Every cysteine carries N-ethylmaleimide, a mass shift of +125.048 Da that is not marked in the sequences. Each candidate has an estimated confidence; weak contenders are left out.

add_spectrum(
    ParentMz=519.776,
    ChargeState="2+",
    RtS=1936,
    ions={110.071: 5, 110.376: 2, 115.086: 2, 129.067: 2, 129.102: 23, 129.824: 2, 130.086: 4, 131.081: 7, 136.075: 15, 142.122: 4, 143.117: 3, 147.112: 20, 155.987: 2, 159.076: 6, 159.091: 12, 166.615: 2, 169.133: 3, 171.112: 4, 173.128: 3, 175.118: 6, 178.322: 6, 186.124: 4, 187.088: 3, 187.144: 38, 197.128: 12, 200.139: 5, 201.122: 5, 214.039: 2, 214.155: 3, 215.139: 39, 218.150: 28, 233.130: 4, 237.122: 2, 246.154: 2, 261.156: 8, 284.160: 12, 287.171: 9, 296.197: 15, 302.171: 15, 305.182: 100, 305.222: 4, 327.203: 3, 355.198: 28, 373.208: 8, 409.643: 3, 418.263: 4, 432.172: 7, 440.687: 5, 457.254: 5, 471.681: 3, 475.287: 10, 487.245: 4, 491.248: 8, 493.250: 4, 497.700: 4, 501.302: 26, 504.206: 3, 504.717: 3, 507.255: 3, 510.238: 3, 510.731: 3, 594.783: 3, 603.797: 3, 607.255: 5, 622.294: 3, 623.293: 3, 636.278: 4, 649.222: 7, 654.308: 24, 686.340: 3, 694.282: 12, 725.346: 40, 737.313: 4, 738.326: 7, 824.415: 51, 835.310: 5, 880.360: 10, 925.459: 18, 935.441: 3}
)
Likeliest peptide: LTVAYTENK, probability 99%
Mods: none | Theoretical neutral mass: 1037.5393 Da | Matched intensity: 41% | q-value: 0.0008 | Source protein: Uncharacterized protein (FGENESH: predicted gene_10.91, A0A0K3CKD2) | Precursor neutral mass: 1037.537 Da | Residues whose order the peaks leave open: T6-E7
Fragment matches:
147.112 y_1 +K
261.156 y_2 +N
491.248 y_4 +TE
654.308 y_5 +Y
725.346 y_6 +A
824.415 y_7 +V
925.459 y_8 +T
215.139 b_2 +LT
129.102 y_1-18
130.086 y_1-17
237.122 y_4-18^2
197.128 b_2-18
296.197 b_3-18
187.144 a_2
136.075 immonium Y

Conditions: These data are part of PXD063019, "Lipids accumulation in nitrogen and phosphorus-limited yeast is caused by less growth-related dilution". Species in the dataset: Yarrowia lipolytica and Rhodotorula toruloides. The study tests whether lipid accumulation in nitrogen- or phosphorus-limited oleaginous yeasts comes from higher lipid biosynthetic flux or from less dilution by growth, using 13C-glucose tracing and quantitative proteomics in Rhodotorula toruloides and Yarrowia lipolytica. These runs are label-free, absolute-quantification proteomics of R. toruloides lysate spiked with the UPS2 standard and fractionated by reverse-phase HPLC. Sample details: strain: IFO0880; material: cells; method: label-free data-dependent acquisition, Orbitrap Fusion Lumos. Enzyme: trypsin. Fragmentation technique: HCD.